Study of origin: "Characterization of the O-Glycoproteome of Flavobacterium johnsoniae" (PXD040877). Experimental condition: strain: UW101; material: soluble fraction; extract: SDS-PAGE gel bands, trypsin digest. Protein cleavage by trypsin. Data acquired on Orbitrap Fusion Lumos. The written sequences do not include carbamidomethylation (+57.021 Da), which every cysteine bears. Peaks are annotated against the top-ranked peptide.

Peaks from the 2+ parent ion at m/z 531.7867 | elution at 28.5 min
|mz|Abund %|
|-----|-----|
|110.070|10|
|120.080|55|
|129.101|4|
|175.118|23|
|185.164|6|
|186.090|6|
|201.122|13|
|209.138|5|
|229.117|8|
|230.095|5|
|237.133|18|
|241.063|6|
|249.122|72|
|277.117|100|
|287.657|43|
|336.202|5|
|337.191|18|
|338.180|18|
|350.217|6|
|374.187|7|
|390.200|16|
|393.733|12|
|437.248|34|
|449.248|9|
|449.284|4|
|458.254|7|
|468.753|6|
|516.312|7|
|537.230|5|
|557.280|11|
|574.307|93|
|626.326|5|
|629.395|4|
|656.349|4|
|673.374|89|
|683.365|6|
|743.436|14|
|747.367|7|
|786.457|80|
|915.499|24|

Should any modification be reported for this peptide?
No, none.

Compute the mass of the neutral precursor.
Take the m/z, subtract 1.00728, multiply what remains by 2, and you get 1061.559 Da.

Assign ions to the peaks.
175.118 y_1; 338.180 y_2; 437.248 y_3; 574.307 y_4; 287.657 y_4(2+); 673.374 y_5; 337.191 y_5(2+); 786.457 y_6; 393.733 y_6(2+); 915.499 y_7; 458.254 y_7(2+); 277.117 b_2; 390.200 b_3; 626.326 b_5; 557.280 y_4-17; 656.349 y_5-17; 449.248 y_7-18(2+); 249.122 a_2; 209.138 VH-28 internal; 237.133 VH internal; 336.202 VHV internal; 350.217 IVH internal; 449.284 IVHV internal; 110.070 imm(H); 120.080 imm(F)

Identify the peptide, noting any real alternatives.
1) FEIVHVYR	secure, 99%

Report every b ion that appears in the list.
b2, b3 and b5.